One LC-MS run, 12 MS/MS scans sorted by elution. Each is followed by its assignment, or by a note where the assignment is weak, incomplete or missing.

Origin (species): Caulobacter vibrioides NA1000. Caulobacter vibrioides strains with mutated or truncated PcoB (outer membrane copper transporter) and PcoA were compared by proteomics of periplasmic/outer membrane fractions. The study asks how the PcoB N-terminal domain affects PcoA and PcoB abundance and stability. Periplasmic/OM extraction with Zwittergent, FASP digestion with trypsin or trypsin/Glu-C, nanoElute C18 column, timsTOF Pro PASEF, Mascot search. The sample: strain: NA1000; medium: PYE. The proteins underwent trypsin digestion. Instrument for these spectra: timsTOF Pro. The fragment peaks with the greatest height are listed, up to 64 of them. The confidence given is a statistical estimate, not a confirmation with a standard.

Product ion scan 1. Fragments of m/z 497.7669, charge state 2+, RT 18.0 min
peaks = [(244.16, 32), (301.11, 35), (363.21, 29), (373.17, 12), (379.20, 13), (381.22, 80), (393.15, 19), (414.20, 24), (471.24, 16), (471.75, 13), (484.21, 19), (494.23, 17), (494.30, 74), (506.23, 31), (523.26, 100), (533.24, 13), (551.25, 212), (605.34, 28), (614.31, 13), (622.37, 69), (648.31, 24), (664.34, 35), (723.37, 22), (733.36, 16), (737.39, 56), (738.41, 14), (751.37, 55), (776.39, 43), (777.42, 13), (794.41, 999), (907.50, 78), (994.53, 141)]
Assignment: SLGDQIHPK, 0.99
Modified residues: none
Matched intensity: 77%
Backbone bonds with an ion: 7 of 8
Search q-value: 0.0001
What each peak is:
794.41	y7
994.53	p
381.22	y3
907.50	y8
494.30	y4
622.37	y5
737.39	y6
751.37	b7
776.39	y7-H2O
301.11	int. GDQ
363.21	y3-H2O
605.34	y5-NH3
414.20	int. LGDQ
723.37	a7
484.21	b5-NH3
494.23	int. DQIH
733.36	b7-H2O
614.31	b6
373.17	b4

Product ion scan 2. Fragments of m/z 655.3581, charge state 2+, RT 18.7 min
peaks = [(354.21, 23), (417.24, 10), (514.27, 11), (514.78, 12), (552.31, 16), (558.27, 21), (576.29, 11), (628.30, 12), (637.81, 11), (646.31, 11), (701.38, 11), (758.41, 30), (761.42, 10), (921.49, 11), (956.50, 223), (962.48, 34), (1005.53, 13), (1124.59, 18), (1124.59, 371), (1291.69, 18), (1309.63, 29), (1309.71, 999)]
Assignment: GKPAPTGPEGLTGK, 0.90
Modified residues: none
Matched intensity: 90%
Backbone bonds with an ion: 6 of 13
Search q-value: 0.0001
What each peak is:
1309.71	p
1124.59	y12
956.50	y10
758.41	y8
354.21	b4
552.31	b6
1005.53	b11
514.78	y11^2 13C
701.38	y7
514.27	y11^2

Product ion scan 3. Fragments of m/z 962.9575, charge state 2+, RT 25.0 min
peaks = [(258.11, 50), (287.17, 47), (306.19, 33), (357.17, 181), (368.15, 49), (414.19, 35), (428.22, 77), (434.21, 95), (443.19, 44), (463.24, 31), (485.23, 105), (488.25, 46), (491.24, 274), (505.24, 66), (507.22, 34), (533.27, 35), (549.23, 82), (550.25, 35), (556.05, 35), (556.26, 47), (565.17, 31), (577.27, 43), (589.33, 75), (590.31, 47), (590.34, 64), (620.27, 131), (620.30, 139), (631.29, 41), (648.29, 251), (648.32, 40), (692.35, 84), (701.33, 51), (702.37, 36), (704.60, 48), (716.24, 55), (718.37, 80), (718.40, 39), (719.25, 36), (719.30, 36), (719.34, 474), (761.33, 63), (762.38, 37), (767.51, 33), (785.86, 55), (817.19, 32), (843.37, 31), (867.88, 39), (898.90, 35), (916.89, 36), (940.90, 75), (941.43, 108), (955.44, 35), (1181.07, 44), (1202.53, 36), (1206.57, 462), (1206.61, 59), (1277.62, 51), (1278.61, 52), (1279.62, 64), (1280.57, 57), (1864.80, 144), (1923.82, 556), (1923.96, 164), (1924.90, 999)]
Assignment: AAVDAGYAPNDYQVGQTGK, 0.90
Modified residues: none
Matched intensity: 45%
Backbone bonds with an ion: 6 of 18
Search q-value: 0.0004
What each peak is:
1924.90	p
719.34	b8
1206.57	y11
648.29	b7
357.17	b4
620.30	a7
485.23	b6
428.22	b5
589.33	y6
701.33	b8-H2O
1277.62	y12
287.17	y3-H2O

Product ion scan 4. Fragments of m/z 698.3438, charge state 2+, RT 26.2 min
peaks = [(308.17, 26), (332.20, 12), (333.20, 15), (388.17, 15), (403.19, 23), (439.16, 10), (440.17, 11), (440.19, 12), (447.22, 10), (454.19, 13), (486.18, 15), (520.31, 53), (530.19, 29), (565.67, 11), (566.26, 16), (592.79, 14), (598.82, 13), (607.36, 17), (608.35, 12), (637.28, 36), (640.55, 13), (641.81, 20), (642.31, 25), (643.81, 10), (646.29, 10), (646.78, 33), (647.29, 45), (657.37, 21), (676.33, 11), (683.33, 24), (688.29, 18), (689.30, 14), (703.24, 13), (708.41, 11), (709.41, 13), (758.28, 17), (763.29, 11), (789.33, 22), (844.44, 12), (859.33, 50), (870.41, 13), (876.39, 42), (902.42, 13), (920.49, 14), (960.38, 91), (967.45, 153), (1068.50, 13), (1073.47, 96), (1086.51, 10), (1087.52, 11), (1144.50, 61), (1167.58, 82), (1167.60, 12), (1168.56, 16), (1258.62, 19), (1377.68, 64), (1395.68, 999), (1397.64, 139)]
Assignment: HGLSVLTPDADDR, 0.90
Modified residues: none
Matched intensity: 44%
Backbone bonds with an ion: 6 of 12
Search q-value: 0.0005
What each peak is:
1395.68	p
308.17	b3
789.33	y7
1258.62	y12
688.29	y6
607.36	b6
592.79	y11-NH3^2
920.49	b9
902.42	y8
708.41	b7

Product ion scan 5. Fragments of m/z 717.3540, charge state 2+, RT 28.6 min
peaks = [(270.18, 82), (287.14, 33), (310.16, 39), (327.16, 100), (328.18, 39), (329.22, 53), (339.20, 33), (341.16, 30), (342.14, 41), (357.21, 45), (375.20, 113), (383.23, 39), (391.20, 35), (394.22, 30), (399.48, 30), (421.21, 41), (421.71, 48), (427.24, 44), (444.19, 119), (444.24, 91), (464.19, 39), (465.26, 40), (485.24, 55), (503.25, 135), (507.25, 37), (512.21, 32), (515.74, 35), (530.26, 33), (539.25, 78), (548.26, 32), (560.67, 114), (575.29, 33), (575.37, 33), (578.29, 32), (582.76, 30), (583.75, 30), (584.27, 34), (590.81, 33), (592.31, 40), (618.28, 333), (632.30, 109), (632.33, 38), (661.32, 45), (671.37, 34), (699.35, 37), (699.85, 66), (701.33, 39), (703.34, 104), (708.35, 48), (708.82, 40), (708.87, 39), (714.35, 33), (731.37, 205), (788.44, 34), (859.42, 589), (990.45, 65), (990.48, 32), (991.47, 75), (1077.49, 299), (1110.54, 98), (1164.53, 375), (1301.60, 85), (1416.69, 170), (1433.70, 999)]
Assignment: LSMKAAEEAAGAER, 0.60; or none of these, 0.40
What each peak is:
1433.70	p
731.37	b7
503.25	y5
375.20	y3
703.34	y7
708.35	p-H2O^2
421.71	b8-H2O^2
530.26	b11^2
714.35	b7-NH3

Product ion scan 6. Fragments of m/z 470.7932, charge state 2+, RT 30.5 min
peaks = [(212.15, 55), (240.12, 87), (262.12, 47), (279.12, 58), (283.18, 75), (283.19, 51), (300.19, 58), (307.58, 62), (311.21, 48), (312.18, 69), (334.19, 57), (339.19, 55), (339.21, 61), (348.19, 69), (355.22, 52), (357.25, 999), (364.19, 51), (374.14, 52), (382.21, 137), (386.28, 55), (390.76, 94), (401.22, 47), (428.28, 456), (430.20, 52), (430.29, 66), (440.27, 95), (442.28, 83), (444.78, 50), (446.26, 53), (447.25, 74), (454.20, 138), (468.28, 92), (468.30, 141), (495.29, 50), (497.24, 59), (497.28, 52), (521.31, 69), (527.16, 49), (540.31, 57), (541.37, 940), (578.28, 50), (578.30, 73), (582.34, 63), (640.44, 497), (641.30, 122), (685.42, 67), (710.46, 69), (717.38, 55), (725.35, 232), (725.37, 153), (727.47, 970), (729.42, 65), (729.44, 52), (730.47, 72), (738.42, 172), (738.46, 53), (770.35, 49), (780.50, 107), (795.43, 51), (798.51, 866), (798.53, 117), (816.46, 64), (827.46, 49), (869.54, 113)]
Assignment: AAASVLAPLK, 0.99
Modified residues: none
Matched intensity: 57%
Backbone bonds with an ion: 7 of 9
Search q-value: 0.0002
What each peak is:
357.25	y3
727.47	y7
541.37	y5
798.51	y8
640.44	y6
428.28	y4
382.21	b5-H2O
869.54	y9
780.50	y8-H2O
300.19	int. SVL
495.29	b6-H2O

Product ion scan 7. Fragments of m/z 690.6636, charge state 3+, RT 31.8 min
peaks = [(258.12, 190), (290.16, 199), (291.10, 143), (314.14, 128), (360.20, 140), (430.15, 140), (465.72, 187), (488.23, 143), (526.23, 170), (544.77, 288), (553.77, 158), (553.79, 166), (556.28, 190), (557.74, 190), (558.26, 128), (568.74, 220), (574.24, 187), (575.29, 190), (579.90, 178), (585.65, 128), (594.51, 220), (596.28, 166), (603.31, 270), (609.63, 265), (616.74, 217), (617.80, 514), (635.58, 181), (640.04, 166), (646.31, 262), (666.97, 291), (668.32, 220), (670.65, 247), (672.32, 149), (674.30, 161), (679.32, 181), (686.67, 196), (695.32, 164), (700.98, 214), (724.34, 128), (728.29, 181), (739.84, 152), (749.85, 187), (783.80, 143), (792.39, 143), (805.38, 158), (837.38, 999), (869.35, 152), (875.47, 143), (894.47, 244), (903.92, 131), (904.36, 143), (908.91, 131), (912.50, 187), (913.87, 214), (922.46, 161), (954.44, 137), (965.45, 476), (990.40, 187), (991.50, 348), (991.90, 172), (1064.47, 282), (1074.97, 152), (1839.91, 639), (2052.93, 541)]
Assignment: TEPHGVIWANQFDNTANR, 0.90
Modified residues: none
Matched intensity: 26%
Backbone bonds with an ion: 7 of 17
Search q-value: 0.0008
What each peak is:
837.38	y7
1839.91	y16
965.45	y8
991.50	b9
544.77	b10-NH3^2
575.29	y5
805.38	b14^2
739.84	b13-NH3^2
672.32	y6-H2O
360.20	y3
558.26	y5-NH3

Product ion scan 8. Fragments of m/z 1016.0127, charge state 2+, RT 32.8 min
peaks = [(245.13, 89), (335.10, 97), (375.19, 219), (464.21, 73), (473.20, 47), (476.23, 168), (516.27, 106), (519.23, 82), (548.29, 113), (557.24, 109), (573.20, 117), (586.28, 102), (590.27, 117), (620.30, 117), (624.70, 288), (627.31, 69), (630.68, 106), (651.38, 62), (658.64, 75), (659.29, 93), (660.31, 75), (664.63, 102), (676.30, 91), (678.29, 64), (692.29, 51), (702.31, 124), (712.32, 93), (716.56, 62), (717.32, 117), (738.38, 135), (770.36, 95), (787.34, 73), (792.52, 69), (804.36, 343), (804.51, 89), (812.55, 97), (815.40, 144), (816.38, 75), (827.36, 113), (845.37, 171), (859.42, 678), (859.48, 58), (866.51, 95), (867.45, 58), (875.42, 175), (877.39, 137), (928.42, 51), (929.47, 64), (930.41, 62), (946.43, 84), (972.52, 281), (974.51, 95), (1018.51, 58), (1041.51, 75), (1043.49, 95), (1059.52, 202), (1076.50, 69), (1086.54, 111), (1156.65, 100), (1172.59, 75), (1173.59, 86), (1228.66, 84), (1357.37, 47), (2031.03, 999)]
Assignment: MLTQSDGAAAILPSQTAAER, 0.90
Modified residues: none
Matched intensity: 39%
Backbone bonds with an ion: 7 of 19
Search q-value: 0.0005
What each peak is:
2031.03	p
859.42	y8
804.36	b8
972.52	y9
1059.52	b11
1156.65	y11
676.30	b6
245.13	b2
1173.59	b12 13C
946.43	b10
1041.51	b11-H2O
1172.59	b12
787.34	b8-NH3
928.42	b10-H2O

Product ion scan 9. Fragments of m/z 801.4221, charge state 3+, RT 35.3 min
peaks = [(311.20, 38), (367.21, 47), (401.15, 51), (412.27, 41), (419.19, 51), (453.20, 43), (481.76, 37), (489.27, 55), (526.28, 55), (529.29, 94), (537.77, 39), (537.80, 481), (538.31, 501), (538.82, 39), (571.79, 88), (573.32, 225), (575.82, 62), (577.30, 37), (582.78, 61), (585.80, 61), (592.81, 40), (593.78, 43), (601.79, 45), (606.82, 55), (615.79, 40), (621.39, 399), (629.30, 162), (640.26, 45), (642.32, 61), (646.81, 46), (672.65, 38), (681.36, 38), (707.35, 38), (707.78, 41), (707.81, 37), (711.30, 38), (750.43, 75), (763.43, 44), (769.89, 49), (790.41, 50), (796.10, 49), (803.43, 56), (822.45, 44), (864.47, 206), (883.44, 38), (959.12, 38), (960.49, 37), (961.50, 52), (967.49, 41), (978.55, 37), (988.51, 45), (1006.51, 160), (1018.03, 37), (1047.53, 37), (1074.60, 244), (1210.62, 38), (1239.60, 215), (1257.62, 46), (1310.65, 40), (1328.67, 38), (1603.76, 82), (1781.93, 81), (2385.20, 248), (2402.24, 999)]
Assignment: VGVIDHTVADYSAPLNEPIVHR, 0.90
Modified residues: none
Matched intensity: 64%
Backbone bonds with an ion: 8 of 21
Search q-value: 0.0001
What each peak is:
2402.24	p
538.31	y9^2 13C
537.80	y9^2
621.39	y5
1074.60	y9
573.32	y10^2
1239.60	b12-H2O
864.47	y7
629.30	b12^2
529.29	y9-NH3^2
1781.93	y16
750.43	y6
585.80	b11^2
803.43	b8-H2O
489.27	y8^2
769.89	b15^2
367.21	y6-NH3^2
1257.62	b12
1310.65	b13-H2O
311.20	y5^2
1328.67	b13

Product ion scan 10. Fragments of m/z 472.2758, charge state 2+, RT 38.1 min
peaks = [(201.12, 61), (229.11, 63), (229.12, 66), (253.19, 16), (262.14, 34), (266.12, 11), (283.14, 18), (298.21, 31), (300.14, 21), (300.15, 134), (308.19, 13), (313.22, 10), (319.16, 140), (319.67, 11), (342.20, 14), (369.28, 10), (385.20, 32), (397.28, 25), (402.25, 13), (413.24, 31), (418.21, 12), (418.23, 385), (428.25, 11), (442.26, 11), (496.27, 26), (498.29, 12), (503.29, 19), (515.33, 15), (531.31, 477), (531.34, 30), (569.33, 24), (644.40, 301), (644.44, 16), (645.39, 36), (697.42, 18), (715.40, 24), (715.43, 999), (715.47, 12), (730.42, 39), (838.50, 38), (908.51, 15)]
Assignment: DLALLVGDK, 0.99
Modified residues: none
Matched intensity: 84%
Backbone bonds with an ion: 6 of 8
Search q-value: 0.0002
What each peak is:
715.43	y7
531.31	y5
418.23	y4
644.40	y6
319.16	y3
300.15	b3
229.12	b2
201.12	a2
262.14	y2
385.20	int. LVGD
413.24	b4
298.21	int. LAL
397.28	int. ALLV
697.42	y7-H2O

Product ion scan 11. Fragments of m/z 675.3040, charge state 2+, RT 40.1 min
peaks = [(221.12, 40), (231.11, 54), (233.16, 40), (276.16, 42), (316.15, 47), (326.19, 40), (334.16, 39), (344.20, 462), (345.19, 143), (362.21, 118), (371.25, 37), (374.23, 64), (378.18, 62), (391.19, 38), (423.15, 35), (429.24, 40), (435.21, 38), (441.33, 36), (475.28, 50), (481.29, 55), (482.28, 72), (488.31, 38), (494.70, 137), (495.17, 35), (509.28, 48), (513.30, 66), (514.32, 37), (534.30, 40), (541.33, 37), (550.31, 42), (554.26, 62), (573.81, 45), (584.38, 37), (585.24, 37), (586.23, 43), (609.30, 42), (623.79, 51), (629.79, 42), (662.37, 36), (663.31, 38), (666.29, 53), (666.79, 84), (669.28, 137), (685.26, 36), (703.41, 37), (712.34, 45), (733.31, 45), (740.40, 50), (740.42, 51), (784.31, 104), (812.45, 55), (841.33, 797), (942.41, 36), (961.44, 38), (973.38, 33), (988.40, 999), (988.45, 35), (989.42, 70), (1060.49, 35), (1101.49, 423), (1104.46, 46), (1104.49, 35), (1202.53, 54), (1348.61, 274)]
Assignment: FTIFGDDYDTR, 0.99
Modified residues: none
Matched intensity: 60%
Backbone bonds with an ion: 9 of 10
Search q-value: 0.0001
What each peak is:
988.40	y8
841.33	y7
344.20	b3-H2O
1101.49	y9
494.70	y8^2
669.28	y5
362.21	b3
784.31	y6
666.79	p-NH3^2
554.26	y4
1202.53	y10
666.29	p-H2O^2
509.28	b4
276.16	y2
391.19	y3
663.31	b6-H2O
495.17	int. DYDT

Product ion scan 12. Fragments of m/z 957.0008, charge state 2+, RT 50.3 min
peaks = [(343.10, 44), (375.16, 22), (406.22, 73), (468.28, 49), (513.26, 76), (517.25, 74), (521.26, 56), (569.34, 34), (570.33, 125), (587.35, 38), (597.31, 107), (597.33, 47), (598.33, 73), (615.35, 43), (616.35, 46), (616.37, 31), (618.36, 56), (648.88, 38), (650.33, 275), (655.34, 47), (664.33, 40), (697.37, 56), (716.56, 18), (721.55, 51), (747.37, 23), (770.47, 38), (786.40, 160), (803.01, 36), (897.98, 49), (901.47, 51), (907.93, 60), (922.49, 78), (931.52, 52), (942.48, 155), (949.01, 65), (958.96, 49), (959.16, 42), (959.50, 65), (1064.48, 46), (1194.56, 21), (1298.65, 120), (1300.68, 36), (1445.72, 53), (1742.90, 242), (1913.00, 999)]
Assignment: GLPISFPGTTGVPAPMTGGR, 0.90
Modified residues: none
Matched intensity: 51%
Backbone bonds with an ion: 6 of 19
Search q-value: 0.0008
What each peak is:
1913.00	p
1742.90	y18
786.40	y8
942.48	y10
1298.65	y14
513.26	y11-H2O^2
521.26	y5
1445.72	y15
468.28	b5
597.33	b6-H2O
615.35	b6
587.35	a6